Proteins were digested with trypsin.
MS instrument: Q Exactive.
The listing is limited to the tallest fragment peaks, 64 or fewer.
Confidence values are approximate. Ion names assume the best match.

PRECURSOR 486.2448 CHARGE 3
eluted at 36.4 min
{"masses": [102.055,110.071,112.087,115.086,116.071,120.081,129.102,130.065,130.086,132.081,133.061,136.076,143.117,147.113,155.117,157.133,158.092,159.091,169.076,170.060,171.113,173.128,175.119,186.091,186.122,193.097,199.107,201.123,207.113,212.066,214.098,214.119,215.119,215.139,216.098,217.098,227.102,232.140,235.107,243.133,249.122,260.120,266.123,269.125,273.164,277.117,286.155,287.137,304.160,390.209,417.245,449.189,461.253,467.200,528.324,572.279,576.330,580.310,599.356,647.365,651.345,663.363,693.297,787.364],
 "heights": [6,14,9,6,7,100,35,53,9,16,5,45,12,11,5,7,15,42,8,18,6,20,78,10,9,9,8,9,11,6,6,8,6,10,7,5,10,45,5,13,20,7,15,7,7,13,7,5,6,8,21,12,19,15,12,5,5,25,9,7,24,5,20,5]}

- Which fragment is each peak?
  y1+ at 175.119, y2+ at 304.160, y3+ at 417.245, y4+ at 580.310, y5+ at 651.345, b2+ at 266.123, b4+ at 467.200, b6+ at 693.297, y1-NH3+ at 158.092, y2-H2O+ at 286.155, y2-NH3+ at 287.137, b4-H2O+ at 449.189, immonium E at 102.055, immonium H at 110.071, immonium R-NH3 at 112.087, immonium Y at 136.076

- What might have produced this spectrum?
  HQNSPELAYLER
How sure: confident, 99%

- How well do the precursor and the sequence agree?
  Theoretical m/z 486.2442; mass error +1.3 ppm.